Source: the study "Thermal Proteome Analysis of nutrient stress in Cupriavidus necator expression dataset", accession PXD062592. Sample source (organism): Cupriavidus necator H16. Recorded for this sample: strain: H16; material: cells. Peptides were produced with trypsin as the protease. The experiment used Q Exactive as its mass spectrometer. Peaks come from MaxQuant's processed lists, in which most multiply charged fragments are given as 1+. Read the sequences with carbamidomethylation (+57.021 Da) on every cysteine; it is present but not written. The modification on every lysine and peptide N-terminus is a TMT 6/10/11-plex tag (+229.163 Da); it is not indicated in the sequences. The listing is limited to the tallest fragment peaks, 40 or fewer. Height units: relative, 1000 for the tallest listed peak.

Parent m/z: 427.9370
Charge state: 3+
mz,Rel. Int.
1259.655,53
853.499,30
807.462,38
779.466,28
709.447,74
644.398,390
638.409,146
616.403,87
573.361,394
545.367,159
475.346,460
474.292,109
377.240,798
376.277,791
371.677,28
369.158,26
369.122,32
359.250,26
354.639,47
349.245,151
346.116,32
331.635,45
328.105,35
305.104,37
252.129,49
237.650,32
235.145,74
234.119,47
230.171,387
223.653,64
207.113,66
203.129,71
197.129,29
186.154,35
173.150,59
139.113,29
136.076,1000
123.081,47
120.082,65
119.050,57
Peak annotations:
- 376.277: y1 +K
- 475.346: y2 +V
- 638.409: y3 +Y
- 709.447: y4 +A
- 377.240: b1 +F
- 474.292: b2 +P
- 573.361: b3 +V
- 644.398: b4 +A
- 807.462: b5 +Y
- 359.250: y1-17
- 349.245: a1
- 545.367: a3
- 616.403: a4
- 779.466: a5
- 197.129: int(PV)
- 120.082: immonium F
- 136.076: immonium Y
- 230.171: whole tag
Possible identities:
#1 FPVAYVK | 99%
Modifications: only the fixed ones
Chemical formula: C58[13C]8H102N10[15N]2O13
Cleavages seen: 6 of 6
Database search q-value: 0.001
Measured neutral mass: 1280.789 Da